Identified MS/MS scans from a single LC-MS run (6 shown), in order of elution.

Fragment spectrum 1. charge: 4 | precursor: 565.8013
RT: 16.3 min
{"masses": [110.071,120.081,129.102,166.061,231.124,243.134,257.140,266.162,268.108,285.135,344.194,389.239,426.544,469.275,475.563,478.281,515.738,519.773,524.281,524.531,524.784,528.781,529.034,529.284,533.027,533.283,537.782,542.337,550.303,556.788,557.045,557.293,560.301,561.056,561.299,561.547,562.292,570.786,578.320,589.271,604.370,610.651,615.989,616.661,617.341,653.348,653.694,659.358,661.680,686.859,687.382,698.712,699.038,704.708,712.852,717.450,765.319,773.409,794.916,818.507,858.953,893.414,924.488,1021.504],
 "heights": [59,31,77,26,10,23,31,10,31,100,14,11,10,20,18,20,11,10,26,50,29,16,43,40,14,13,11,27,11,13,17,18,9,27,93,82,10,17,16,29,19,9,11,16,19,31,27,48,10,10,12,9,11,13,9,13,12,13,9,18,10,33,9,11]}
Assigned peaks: 389.239 (y3 +KEL), 604.370 (y5 +SK), 717.450 (y6 +L), 818.507 (y7 +T), 478.281 (y8 2+ +H), 542.337 (y9 2+ +K), 924.488 (y16 2+), 616.661 (y16 3+), 659.358 (y17 3+ +K), 529.034 (y18 4+ +H), 285.135 (b2 +FH), 589.271 (b10 2+), 243.134 (y2-H2O), 469.275 (y8-H2O 2+), 712.852 (b12-H2O 2+), 257.140 (a2), 561.299 (precursor-H2O 4+), 561.547 (precursor-NH3 4+), 266.162 (HK internal), 110.071 (Imm-H), 120.081 (Imm-F), 529.284 (y18 4+ 13C)
First choice: FHKYSGREGDKHTLSKKEL (0.90)
Monoisotopic mass: 2259.1760 Da
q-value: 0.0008
Stretches of unproven order: Y4-D10, S15-K16, K17-L19

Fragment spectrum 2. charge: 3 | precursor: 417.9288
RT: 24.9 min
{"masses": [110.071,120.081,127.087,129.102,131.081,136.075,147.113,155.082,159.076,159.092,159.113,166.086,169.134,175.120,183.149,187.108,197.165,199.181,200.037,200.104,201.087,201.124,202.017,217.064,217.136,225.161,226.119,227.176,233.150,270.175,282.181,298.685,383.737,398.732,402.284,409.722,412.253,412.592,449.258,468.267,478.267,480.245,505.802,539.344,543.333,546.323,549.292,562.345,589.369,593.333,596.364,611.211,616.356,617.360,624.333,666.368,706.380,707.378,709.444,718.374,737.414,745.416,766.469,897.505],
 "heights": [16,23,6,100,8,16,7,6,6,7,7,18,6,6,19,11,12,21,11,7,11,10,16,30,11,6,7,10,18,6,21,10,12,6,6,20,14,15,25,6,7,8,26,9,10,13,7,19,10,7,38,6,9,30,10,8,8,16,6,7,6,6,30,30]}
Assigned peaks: 147.113 (y1 +K), 402.284 (y3 +RV), 539.344 (y4 +H), 270.175 (y4 2+), 596.364 (y5 +G), 298.685 (y5 2+), 709.444 (y6 +I), 766.469 (y7 +G), 383.737 (y7 2+), 897.505 (y8 +M), 449.258 (y8 2+), 505.802 (y9 2+ +I), 562.345 (y10 2+ +L), 543.333 (b5), 129.102 (y1-H2O), 225.161 (b2-NH3), 169.134 (b3-H2O 2+), 412.253 (precursor-NH3 3+), 110.071 (Imm-H)
First choice: KLIMGIGHRVK (0.99)
Monoisotopic mass: 1250.7645 Da
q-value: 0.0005
Stretches of unproven order: R9-V10

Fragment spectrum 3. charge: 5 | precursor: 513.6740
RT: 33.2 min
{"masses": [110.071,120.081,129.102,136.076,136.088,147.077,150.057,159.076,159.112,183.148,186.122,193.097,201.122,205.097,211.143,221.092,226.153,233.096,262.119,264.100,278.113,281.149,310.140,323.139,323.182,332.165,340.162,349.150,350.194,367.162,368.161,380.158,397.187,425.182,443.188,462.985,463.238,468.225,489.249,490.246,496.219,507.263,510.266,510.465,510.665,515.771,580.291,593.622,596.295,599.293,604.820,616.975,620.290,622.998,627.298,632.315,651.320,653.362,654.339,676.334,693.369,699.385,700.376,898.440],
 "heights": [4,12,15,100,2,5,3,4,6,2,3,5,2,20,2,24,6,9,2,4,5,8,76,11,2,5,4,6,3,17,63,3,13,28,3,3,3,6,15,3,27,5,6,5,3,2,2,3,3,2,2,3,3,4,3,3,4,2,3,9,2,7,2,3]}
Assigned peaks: 150.057 (y1 +M), 264.100 (y2 +N), 489.249 (y4 +PK), 699.385 (y6 +PL), 350.194 (y6 2+), 898.440 (y15 2+), 599.293 (y15 3+), 632.315 (y16 3+ +V), 651.320 (y17 3+ +G), 186.122 (b2 +KG), 507.263 (b10 2+), 653.362 (b7-NH3), 510.266 (precursor-NH3 5+), 110.071 (Imm-H), 510.465 (precursor-NH3 5+ 13C), 510.665 (precursor-NH3 5+ 13C2)
First choice: KGRGITGVEDKESWHGKPLPKNM (0.90)
Monoisotopic mass: 2563.3329 Da
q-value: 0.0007
Stretches of unproven order: K1-G2, R3-T6, E9-D10, K11-K17, P18-L19, P20-K21

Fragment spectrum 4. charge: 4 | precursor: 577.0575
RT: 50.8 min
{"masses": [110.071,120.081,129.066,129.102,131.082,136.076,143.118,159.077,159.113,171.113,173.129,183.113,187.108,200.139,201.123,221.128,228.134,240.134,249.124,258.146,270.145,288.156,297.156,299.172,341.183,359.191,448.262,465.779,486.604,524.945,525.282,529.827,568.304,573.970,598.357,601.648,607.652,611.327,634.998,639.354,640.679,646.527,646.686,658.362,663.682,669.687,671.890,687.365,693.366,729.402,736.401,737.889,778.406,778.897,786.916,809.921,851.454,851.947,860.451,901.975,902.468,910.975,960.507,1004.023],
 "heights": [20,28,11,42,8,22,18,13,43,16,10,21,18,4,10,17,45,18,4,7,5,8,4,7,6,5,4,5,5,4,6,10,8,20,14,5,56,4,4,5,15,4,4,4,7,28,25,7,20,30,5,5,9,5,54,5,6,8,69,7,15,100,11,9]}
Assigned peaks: 465.779 (y8 2+), 529.827 (y9 2+ +K), 598.357 (y10 2+ +H), 671.890 (y11 2+ +F), 448.262 (y11 3+), 729.402 (y12 2+ +D), 486.604 (y12 3+), 786.916 (y13 2+ +D), 524.945 (y13 3+), 860.451 (y14 2+ +F), 573.970 (y14 3+), 910.975 (y15 2+ +T), 607.652 (y15 3+), 960.507 (y16 2+ +V), 640.679 (y16 3+), 1004.023 (y17 2+ +S), 669.687 (y17 3+), 693.366 (y18 3+ +A), 129.066 (b2 +GA), 228.134 (b3 +V), 299.172 (b4 +A), 778.406 (y13-NH3 2+), 851.454 (y14-H2O 2+), 901.975 (y15-H2O 2+), 902.468 (y15-NH3 2+), 568.304 (b7-H2O), 200.139 (a3), 131.082 (AS-CO internal), 143.118 (AV-CO internal), 159.077 (AS internal), 159.113 (SV-CO internal), 171.113 (AV internal), 173.129 (VT-CO internal), 183.113 (VT-H2O internal), 187.108 (SV internal), 201.123 (VT internal), 221.128 (TF-CO internal), 240.134 (VAS-H2O internal), 249.124 (TF internal), 258.146 (VAS internal), 270.145 (SVT-H2O internal), 288.156 (SVT internal), 359.191 (ASVT internal), 110.071 (Imm-H), 120.081 (Imm-F), 525.282 (y13 3+ 13C)
First choice: GAVASVTFDDFHKNSARIIRT (0.99)
Monoisotopic mass: 2304.1975 Da
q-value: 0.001
Stretches of unproven order: G1-A2, N14-T21

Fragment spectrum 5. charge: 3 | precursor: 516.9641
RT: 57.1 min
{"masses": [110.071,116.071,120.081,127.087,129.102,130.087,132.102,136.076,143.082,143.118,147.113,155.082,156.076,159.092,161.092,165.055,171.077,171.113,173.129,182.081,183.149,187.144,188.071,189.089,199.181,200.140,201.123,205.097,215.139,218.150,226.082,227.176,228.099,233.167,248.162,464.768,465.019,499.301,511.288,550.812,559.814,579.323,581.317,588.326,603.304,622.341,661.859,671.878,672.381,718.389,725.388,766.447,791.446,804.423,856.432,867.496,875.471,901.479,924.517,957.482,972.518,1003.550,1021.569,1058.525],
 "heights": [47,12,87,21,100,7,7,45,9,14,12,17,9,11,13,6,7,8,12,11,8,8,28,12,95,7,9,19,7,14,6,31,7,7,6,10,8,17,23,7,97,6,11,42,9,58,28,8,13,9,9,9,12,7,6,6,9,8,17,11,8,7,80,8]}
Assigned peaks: 147.113 (y1 +K), 218.150 (y2 +A), 766.447 (y7), 867.496 (y8 +T), 924.517 (y9 +G), 1021.569 (y10 +P), 511.288 (y10 2+), 559.814 (y11 2+ +P), 588.326 (y12 2+ +G), 661.859 (y13 2+ +F), 227.176 (b2 +LL), 129.102 (y1-H2O), 130.087 (y1-NH3), 200.140 (y2-H2O), 201.123 (y2-NH3), 1003.550 (y10-H2O), 550.812 (y11-H2O 2+), 579.323 (y12-H2O 2+), 199.181 (a2), 127.087 (GP-CO internal), 155.082 (GP internal), 205.097 (FG internal), 120.081 (Imm-F), 136.076 (Imm-Y)
First choice: LLFGPPGTGKSYLAK (0.99)
Monoisotopic mass: 1547.8712 Da
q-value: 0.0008
Stretches of unproven order: G9-L13

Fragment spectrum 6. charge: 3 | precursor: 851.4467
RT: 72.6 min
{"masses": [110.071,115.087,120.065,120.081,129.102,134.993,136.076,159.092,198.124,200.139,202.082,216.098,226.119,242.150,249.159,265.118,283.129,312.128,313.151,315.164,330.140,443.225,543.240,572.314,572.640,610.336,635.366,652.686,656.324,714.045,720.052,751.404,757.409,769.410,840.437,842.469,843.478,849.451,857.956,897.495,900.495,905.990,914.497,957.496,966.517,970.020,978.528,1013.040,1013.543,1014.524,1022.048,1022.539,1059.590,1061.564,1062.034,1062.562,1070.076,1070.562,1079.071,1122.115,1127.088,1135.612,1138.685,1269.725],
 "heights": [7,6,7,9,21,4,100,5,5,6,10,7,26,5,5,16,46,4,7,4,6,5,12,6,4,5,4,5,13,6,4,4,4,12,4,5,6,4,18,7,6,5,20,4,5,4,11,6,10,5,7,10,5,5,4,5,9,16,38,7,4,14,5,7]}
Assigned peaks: 120.065 (y1 +T), 283.129 (y2 +Y), 1070.076 (y18 2+), 226.119 (b2 +PQ), 313.151 (b3 +S), 543.240 (b5 +TE), 656.324 (b6 +I), 769.410 (b7 +L), 1138.685 (b10 +KKL), 1269.725 (b11 +M), 635.366 (b11 2+), 857.956 (b15 2+), 914.497 (b16 2+ +I), 978.528 (b17 2+ +Q), 1022.048 (b18 2+ +S), 1079.071 (b19 2+ +N), 1135.612 (b20 2+ +I), 265.118 (y2-H2O), 1061.564 (y18-NH3 2+), 751.404 (b7-H2O), 849.451 (b15-NH3 2+), 905.990 (b16-NH3 2+), 970.020 (b17-NH3 2+), 1013.040 (b18-H2O 2+), 1127.088 (b20-NH3 2+), 198.124 (a2), 202.082 (SN internal), 216.098 (QS internal), 242.150 (IQ internal), 312.128 (QSN-H2O internal), 315.164 (SNI internal), 330.140 (QSN internal), 443.225 (IQSN internal), 136.076 (Imm-Y), 1013.543 (b18-H2O 2+ 13C)
First choice: PQSTEILKKLMTTNEIQSNIYT (0.99)
Monoisotopic mass: 2551.3204 Da
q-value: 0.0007
Stretches of unproven order: P1-Q2, K8-L10, T12-E15

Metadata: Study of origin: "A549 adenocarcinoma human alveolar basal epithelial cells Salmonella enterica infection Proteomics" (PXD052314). Species listed for the study: Escherichia coli and Homo sapiens. Experimental condition: strain: A549; material: cells. Measurement was carried out with no protease digestion. The instrument was Orbitrap Exploris 480, and the fragmentation method was HCD.